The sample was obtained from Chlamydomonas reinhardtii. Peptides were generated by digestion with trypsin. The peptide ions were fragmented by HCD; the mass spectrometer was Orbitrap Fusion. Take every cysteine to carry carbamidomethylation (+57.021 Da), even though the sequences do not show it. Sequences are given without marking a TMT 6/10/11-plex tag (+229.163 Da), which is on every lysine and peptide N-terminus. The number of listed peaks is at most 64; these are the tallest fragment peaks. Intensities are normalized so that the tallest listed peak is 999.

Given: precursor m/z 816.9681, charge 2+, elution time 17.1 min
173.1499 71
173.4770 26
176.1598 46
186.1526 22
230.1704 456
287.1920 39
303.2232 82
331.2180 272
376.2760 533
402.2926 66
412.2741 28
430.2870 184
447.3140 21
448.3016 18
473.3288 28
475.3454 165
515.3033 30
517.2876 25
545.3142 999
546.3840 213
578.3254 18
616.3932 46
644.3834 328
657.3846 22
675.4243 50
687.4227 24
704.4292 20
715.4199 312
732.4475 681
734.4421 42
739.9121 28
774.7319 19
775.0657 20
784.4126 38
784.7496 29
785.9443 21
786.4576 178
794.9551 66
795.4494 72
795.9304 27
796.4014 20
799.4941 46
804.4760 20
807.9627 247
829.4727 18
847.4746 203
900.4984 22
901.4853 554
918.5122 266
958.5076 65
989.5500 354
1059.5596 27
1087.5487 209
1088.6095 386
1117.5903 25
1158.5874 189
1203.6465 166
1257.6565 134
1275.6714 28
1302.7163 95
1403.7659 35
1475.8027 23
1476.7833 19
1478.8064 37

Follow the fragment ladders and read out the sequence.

A neutral mass of 1631.922 Da follows from the precursor at m/z 816.9681 with charge 2+.

The y ions, taken from the C-terminus, build up from water plus a proton (19.018):
y1 376.2760: +357.2582 = K(+229.16)
y2 475.3454: +99.0694 = V
y3 546.3840: +71.0386 = A
y4 675.4243: +129.0403 = E
y5 732.4475: +57.0232 = G
y6 847.4746: +115.0271 = D
y7 918.5122: +71.0376 = A
y8 989.5500: +71.0378 = A
y9 1088.6095: +99.0595 = V
y10 1203.6465: +115.0370 = D
y11 1302.7163: +99.0698 = V
How far from the last y ion to MH+? 330.21 = T with the terminal +229.16

b ladder from the N-terminus, baseline proton = 1.007:
b1 331.2180: +330.2107 = T with the terminal +229.16
b2 430.2870: +99.0690 = V
b3 545.3142: +115.0272 = D
b4 644.3834: +99.0692 = V
b5 715.4199: +71.0365 = A
b6 786.4576: +71.0377 = A
b7 901.4853: +115.0277 = D
b8 958.5076: +57.0223 = G
b9 1087.5487: +129.0411 = E
b10 1158.5874: +71.0387 = A
b11 1257.6565: +99.0691 = V
Gap between the last b ion and the whole peptide (MH+, less water): 357.26 = K(+229.16)

We match the spectrum to TVDVAADGEAVK, calculated mass 1631.914 Da.

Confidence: 99%
Annotation:
- whole tag, 230.1704
- a1+, 303.2232
- b1+, 331.2180
- y1+, 376.2760
- a2+, 402.2926
- b2-H2O+, 412.2741
- b2+, 430.2870
- y2+, 475.3454
- b3+, 545.3142
- y3+, 546.3840
- b4+, 644.3834
- y4+, 675.4243
- a5+, 687.4227
- b5+, 715.4199
- y5+, 732.4475
- b6+, 786.4576
- precursor-H2O++, 807.9627
- y6+, 847.4746
- y7-H2O+, 900.4984
- b7+, 901.4853
- y7+, 918.5122
- b8+, 958.5076
- y8+, 989.5500
- a9+, 1059.5596
- b9+, 1087.5487
- y9+, 1088.6095
- b10+, 1158.5874
- y10+, 1203.6465
- b11+, 1257.6565
- y11+, 1302.7163